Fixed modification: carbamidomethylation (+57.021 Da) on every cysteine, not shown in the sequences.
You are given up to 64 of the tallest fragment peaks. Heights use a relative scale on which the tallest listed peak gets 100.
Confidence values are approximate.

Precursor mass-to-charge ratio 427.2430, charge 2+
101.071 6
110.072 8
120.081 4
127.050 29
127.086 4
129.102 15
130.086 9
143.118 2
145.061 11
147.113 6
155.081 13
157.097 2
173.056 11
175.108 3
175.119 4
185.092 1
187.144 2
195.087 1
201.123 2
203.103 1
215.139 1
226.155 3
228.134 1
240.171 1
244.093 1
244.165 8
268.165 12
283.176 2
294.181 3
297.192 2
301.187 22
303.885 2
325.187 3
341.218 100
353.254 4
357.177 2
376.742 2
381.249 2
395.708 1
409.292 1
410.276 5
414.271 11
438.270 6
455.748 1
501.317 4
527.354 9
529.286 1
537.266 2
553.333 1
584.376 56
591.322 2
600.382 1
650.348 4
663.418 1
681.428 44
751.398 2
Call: GDPGLIGPK
Assignment confidence: secure
Modified residues: none; Mass error: +1.1 ppm; Explained intensity: 75%; Cleavages seen: 7 of 8; Protein: Adiponectin (ADIPOQ, Q15848); Position in protein: 69-77; Organism: Homo sapiens; Order taken from the database: G1-D2
Identified fragments:
  127.086 int(PG-CO)
  129.102 y(1)-H2O
  130.086 y(1)-NH3
  145.061 a(2)
  147.113 y(1)
  155.081 int(PG)
  173.056 b(2)
  226.155 y(2)-H2O
  244.165 y(2)
  268.165 int(PGL)
  283.176 y(3)-H2O
  301.187 y(3)
  341.218 y(7)++
  381.249 int(PGLI)
  414.271 y(4)
  438.270 int(PGLIG)
  527.354 y(5)
  584.376 y(6)
  681.428 y(7)

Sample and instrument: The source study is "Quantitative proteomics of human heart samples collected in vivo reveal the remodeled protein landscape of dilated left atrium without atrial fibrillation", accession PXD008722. The sample is from Homo sapiens. The sample: material: right atrium biopsy; clinical group: mitral valve regurgitation; fraction: 7. The protein sample was treated with trypsin for digestion. Spectra were recorded on Q Exactive using HCD fragmentation.